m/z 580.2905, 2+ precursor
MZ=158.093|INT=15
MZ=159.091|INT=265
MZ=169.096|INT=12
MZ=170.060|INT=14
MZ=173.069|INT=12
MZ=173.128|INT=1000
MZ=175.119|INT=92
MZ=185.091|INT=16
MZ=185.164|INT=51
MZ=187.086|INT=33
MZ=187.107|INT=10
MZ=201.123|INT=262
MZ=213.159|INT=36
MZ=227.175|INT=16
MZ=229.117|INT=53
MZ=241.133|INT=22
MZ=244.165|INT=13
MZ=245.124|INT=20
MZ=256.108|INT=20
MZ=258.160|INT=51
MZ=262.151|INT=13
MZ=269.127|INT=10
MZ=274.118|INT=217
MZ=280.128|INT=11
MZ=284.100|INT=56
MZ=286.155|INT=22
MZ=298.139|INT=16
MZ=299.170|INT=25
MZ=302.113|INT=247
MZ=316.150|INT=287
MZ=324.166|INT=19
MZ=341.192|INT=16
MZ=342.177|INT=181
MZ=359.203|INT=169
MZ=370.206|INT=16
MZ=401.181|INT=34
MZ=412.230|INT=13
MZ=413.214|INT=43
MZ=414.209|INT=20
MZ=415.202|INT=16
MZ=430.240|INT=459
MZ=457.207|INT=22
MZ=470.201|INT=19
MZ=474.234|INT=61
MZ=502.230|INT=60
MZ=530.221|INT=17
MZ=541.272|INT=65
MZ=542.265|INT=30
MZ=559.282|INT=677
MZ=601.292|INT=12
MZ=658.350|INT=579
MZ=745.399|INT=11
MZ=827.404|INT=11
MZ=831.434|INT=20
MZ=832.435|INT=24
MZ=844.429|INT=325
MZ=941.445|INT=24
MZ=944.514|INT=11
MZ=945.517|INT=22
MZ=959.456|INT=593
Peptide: SIDWVEAPSR
Confidence: near certain, 99%
Theoretical neutral mass: 1158.5669 Da; Precursor error: -0.4 ppm; Share of listed intensity explained: 92%; Backbone bonds with an ion: 8 of 9; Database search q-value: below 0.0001; Protein match: Propionate--CoA ligase (prpE, Q5LPB4); Taxon: Ruegeria pomeroyi; Order not shown by the fragments: S1-I2
Labelled peaks: 175.119 -> y1, 262.151 -> y2, 359.203 -> y3, 430.240 -> y4, 559.282 -> y5, 658.350 -> y6, 844.429 -> y7, 959.456 -> y8, 201.123 -> b2, 316.150 -> b3, 502.230 -> b4, 601.292 -> b5, 158.093 -> y1-NH3, 245.124 -> y2-NH3, 341.192 -> y3-H2O, 342.177 -> y3-NH3, 412.230 -> y4-H2O, 413.214 -> y4-NH3, 541.272 -> y5-H2O, 827.404 -> y7-NH3, 414.209 -> y7-NH3++, 941.445 -> y8-H2O, 298.139 -> b3-H2O, 173.128 -> a2, 474.234 -> a4, 169.096 -> internal-AP, 185.091 -> internal-PS, 229.117 -> internal-ID, 258.160 -> internal-WV-CO, 274.118 -> internal-DW-CO, 286.155 -> internal-WV, 302.113 -> internal-DW, 401.181 -> internal-DWV, 530.221 -> internal-DWVE, 159.091 -> Imm-W

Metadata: Organisms in this study: Alteromonas macleodii and Ruegeria pomeroyi DSS-3. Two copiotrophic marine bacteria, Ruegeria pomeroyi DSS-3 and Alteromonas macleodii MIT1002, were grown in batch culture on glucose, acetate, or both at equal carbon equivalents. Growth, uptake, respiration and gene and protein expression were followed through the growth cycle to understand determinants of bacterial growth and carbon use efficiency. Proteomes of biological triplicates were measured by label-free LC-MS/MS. The sample: strain: DSS-3; material: cells; medium: acetate. Protein digestion was performed with trypsin. Measured on Orbitrap Fusion.